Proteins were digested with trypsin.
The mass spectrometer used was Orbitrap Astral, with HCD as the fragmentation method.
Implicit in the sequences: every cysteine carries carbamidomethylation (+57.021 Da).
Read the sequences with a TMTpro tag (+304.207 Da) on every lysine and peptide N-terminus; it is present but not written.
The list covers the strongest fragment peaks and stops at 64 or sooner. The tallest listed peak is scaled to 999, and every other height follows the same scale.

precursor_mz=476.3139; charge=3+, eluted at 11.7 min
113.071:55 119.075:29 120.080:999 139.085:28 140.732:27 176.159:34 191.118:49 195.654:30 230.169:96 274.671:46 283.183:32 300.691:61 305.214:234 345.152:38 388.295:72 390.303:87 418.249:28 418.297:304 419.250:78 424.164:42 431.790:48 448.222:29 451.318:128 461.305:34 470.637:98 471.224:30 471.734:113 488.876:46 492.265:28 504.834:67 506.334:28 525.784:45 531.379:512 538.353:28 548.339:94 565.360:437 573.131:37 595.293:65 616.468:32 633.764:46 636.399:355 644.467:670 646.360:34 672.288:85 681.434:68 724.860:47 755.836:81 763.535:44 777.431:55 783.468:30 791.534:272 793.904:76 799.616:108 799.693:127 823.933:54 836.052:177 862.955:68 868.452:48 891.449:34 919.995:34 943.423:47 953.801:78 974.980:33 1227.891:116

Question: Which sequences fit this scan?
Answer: LLIFANK (very likely, 85%); or LLLFANK (long shot, 5%); or ILIFANK (long shot, 5%)
The sequence fits with Ile and with Leu.

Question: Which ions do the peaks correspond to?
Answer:
- 120.080: immonium F
- 274.671: y2-NH3(2+)
- 283.183: y2(2+)
- 305.214: tag ion
- 390.303: a1
- 418.297: b1
- 451.318: y1
- 470.637: precursor-NH3(3+)
- 531.379: b2
- 548.339: y2-NH3
- 565.360: y2
- 616.468: a3
- 636.399: y3
- 644.467: b3
- 763.535: a4
- 783.468: y4
- 791.534: b4

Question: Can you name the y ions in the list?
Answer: y1, y2, y3 and y4.

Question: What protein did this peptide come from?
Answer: E3 ubiquitin-protein ligase TRIM23 (TRIM23, P36406), residues 508 to 514 (shared; other genes: 4).

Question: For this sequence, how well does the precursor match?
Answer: Theoretical m/z 476.3141; mass error -0.4 ppm.

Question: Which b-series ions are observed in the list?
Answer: b1, b2, b3 and b4.